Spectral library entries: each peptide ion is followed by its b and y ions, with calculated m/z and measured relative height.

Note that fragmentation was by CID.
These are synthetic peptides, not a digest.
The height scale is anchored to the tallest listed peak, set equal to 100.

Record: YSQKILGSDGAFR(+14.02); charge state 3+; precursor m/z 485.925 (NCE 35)
992.505[1.0] "b9"
949.510[1.0] "y9"
877.478[6.0] "b8"
836.426[3.0] "y8"
790.446[13.0] "b7"
733.424[30.0] "b6"
723.342[36.0] "y7"
666.321[14.0] "y6"
646.852[56.0] "y12²⁺"
634.320[4.0] "b12²⁺"
620.340[32.0] "b5"
603.336[100.0] "y11²⁺"
579.289[42.0] "y5"
560.785[12.0] "b11²⁺"
539.306[44.0] "y10²⁺"
525.267[12.0] "b10²⁺"
507.256[13.0] "b4"
496.756[25.0] "b9²⁺"
475.259[20.0] "y9²⁺"
464.262[84.0] "y4"
439.243[19.0] "b8²⁺"
418.717[23.0] "y8²⁺"
407.240[31.0] "y3"
395.727[11.0] "b7²⁺"
379.161[12.0] "b3"
367.216[30.0] "b6²⁺"
362.175[24.0] "y7²⁺"
336.203[33.0] "y2"
333.664[11.0] "y6²⁺"
310.674[5.0] "b5²⁺"
290.148[9.0] "y5²⁺"
251.103[31.0] "b2"
232.634[3.0] "y4²⁺"
204.124[2.0] "y3²⁺"
189.135[11.0] "y1"

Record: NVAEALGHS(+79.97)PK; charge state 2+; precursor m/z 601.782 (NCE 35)
1088.514[1.0] "y10"
1056.451[4.0] "b10"
989.445[100.0] "y9"
959.398[24.0] "b9"
918.408[25.0] "y8"
792.400[24.0] "b8"
789.365[48.0] "y7"
718.328[32.0] "y6"
655.341[6.0] "b7"
605.244[2.0] "y5"
548.223[13.0] "y4"
544.760[22.0] "y10²⁺"
528.729[2.0] "b10²⁺"
495.226[84.0] "y9²⁺"
485.235[19.0] "b5"
480.203[3.0] "b9²⁺"
459.708[4.0] "y8²⁺"
414.198[13.0] "b4"
411.164[24.0] "y3"
396.704[3.0] "b8²⁺"
395.186[9.0] "y7²⁺"
359.668[2.0] "y6²⁺"
303.126[3.0] "y5²⁺"
285.156[17.0] "b3"
244.166[29.0] "y2"
214.119[30.0] "b2"

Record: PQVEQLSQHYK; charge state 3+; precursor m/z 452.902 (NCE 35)
910.463[3.8] "b8"
903.468[3.8] "y7"
782.404[3.8] "b7"
775.410[21.2] "y6"
695.372[23.1] "b6"
662.326[100.0] "y5"
630.323[44.2] "y10²⁺"
605.796[13.5] "b10²⁺"
582.288[71.1] "b5"
575.294[25.0] "y4"
566.293[96.1] "y9²⁺"
524.265[23.1] "b9²⁺"
516.759[7.7] "y8²⁺"
447.235[44.2] "y3"
388.208[13.5] "y6²⁺"
331.666[36.5] "y5²⁺"
325.187[25.0] "b3"
310.176[34.6] "y2"
288.150[1.9] "y4²⁺"
226.119[40.4] "b2"
224.121[3.8] "y3²⁺"
147.113[7.7] "y1"

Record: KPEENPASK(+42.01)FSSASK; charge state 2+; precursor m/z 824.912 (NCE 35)
1520.723[23.0] "y14"
1502.712[12.0] "b14"
1423.670[37.0] "y13"
1415.680[18.0] "b13"
1344.643[7.0] "b12"
1294.627[38.0] "y12"
1257.611[13.0] "b11"
1170.579[24.0] "b10"
1165.585[40.0] "y11"
1051.542[100.0] "y10"
1023.511[23.0] "b9"
954.489[10.0] "y9"
883.452[22.0] "y8"
853.405[6.0] "b8"
796.420[22.0] "y7"
766.373[15.0] "b7"
760.865[89.0] "y14²⁺"
751.860[13.0] "b14²⁺"
712.339[3.0] "y13²⁺"
708.344[5.0] "b13²⁺"
695.336[3.0] "b6"
672.825[2.0] "b12²⁺"
647.817[2.0] "y12²⁺"
629.309[3.0] "b11²⁺"
626.314[26.0] "y6"
598.283[22.0] "b5"
585.793[5.0] "b10²⁺"
583.296[2.0] "y11²⁺"
526.275[5.0] "y10²⁺"
512.259[2.0] "b9²⁺"
484.240[9.0] "b4"
479.246[17.0] "y5"
477.748[1.0] "y9²⁺"
442.230[2.0] "y8²⁺"
427.206[1.0] "b8²⁺"
398.714[2.0] "y7²⁺"
392.214[8.0] "y4"
383.690[5.0] "b7²⁺"
355.198[7.0] "b3"
305.182[5.0] "y3"
234.145[1.0] "y2"

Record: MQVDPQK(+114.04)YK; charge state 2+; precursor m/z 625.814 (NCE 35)
1119.579[2.0] "y8"
1104.514[7.0] "b8"
991.521[94.0] "y7"
941.451[7.0] "b7"
892.452[76.0] "y6"
777.425[100.0] "y5"
699.313[2.0] "b6"
680.373[2.0] "y4"
571.254[2.0] "b5"
560.293[8.0] "y8²⁺"
552.761[1.0] "b8²⁺"
552.314[9.0] "y3"
496.264[9.0] "y7²⁺"
474.202[34.0] "b4"
389.216[7.0] "y5²⁺"
359.175[22.0] "b3"
310.176[8.0] "y2"
260.106[57.0] "b2"